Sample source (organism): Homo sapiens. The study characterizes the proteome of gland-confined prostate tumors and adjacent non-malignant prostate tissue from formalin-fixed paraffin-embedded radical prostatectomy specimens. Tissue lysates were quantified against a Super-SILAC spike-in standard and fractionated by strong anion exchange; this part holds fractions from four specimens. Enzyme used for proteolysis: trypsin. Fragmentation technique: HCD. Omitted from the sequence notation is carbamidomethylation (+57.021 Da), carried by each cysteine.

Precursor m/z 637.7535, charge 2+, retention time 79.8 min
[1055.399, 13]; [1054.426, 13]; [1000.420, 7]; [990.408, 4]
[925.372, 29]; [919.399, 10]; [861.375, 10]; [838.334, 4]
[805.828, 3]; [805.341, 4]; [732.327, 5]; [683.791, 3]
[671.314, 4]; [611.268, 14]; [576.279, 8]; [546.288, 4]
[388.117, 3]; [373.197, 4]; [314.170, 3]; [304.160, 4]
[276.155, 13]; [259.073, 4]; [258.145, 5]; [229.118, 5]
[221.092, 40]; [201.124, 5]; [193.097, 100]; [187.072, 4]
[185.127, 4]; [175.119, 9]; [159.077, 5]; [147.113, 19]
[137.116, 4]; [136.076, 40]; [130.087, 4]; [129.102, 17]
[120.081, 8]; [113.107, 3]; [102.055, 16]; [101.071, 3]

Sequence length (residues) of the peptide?
Residues: 10.

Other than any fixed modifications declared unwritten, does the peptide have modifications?
Yes, namely oxidation on M6.

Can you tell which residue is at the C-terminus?
Lysine [K].

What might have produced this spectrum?
GYESDM[Oxidation]NWEK (high, 99%)

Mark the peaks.
Imm-E at 102.055; y1-H2O at 129.102; y1-NH3 at 130.087; Imm-Y at 136.076; y1 at 147.113; a2 at 193.097; b2 at 221.092; y2-H2O at 258.145; y2 at 276.155; y4 at 576.279; y6 at 838.334; y7-CH4SO at 861.375; y7 at 925.372; y8 at 1054.426

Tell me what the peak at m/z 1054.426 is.
The ion y8 gives the peak at m/z 1054.426; it corresponds to the last 8 residues (ESDMNWEK), charge 1+.